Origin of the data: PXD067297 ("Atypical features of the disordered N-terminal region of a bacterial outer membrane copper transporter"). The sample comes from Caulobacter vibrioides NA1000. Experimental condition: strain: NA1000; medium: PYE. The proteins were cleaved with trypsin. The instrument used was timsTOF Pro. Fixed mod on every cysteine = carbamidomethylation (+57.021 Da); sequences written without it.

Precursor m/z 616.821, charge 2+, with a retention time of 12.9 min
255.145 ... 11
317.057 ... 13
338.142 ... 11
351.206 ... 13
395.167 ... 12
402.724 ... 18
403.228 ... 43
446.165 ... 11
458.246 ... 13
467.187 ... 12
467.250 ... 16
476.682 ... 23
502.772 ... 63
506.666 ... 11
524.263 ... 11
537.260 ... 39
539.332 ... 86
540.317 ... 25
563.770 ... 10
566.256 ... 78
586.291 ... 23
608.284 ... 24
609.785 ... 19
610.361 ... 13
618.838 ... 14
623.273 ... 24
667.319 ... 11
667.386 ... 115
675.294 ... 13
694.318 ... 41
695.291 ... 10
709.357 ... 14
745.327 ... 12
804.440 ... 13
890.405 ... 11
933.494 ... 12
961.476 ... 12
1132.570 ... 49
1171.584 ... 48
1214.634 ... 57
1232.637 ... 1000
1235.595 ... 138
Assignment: VEAEHGAPVAPR (99%)
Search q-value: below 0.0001
Order taken from the database: V1-E2, P8-A10, P11-R12
Identified fragments: 539.332: y5, 610.361: y6 +A, 667.386: y7 +G, 804.440: y8 +H, 402.724: y8(2+), 933.494: y9 +E, 467.250: y9(2+), 502.772: y10(2+) +A, 566.256: b5, 623.273: b6 +G, 694.318: b7 +A, 961.476: b10 +PVA, 255.145: y2-NH3, 458.246: y9-H2O(2+), 1232.637: precursor, 395.167: int. AEHG, 467.187: int. EAEH